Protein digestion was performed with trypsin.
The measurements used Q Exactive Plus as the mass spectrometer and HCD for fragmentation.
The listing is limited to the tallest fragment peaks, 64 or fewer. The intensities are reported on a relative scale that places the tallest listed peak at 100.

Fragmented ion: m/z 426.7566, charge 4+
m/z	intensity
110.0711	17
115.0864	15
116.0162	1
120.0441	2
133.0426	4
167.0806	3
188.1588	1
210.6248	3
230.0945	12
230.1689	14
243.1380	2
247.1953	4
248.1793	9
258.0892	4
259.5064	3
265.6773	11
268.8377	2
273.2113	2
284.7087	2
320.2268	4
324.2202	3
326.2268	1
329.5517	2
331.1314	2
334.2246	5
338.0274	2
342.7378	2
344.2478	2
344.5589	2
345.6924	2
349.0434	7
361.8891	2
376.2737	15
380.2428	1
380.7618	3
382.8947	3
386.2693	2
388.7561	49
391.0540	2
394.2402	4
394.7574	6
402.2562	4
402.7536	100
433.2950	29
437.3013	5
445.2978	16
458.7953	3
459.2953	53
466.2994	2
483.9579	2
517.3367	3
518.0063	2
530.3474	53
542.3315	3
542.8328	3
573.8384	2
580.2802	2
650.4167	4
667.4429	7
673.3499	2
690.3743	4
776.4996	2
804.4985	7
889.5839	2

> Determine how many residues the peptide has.
A total of 11 residues.

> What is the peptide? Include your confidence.
[+229.1629]-RPIAHLPC[+57.0215]PGK[+229.1629] 0.99

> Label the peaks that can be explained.
110.0711 imm H, 133.0426 imm C(cam), 230.0945 internal-PC[+57.0215]-CO, 230.1689 intact tag, 258.0892 internal-PC[+57.0215], 265.6773 y(3)++, 268.8377 b(5)+++, 334.2246 b(4)++, 345.6924 y(4)++, 376.2737 y(1), 386.2693 b(1), 394.2402 b(5)-NH3++, 402.7536 b(5)++, 433.2950 y(2), 459.2953 b(6)++, 466.2994 b(2)-NH3, 530.3474 y(3), 650.4167 b(4)-NH3, 667.4429 b(4), 673.3499 y(4)-NH3, 690.3743 y(4), 776.4996 a(5), 804.4985 b(5)

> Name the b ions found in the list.
b1, b4, b5 and b6.

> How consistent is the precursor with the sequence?
The error is -5.7 ppm relative to the theoretical m/z of 426.7590.

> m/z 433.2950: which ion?
Ion y(2) is the peak at m/z 433.2950: the last 2 residues (GK), charge 1+.